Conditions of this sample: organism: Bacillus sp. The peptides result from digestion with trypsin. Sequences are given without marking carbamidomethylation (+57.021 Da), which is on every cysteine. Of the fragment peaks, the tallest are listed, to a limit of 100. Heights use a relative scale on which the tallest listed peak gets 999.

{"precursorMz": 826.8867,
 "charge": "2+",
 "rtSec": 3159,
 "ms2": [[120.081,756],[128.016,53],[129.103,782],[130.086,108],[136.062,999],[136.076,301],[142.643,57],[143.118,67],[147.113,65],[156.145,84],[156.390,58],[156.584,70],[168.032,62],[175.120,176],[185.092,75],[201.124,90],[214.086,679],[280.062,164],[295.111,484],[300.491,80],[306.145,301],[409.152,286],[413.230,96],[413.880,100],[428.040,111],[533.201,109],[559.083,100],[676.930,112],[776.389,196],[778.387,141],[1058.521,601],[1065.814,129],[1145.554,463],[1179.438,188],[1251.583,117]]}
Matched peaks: 175.120 [y1 +R] | 776.389 [y6] | 1058.521 [y9 +PAN] | 1145.554 [y10 +S] | 295.111 [b2 +FM[+15.9949]] | 409.152 [b3 +N] | 120.081 [imm F]
Call: FM[+15.9949]NVSPANPGWFNR
Confidence: fairly high, 90%
Could also be: none in contention
Theoretical neutral mass: 1651.7565 Da | Precursor error: +1.4 ppm | Matched intensity: 36% | Order taken from the database: F1-M2, P6-N8, P9-N13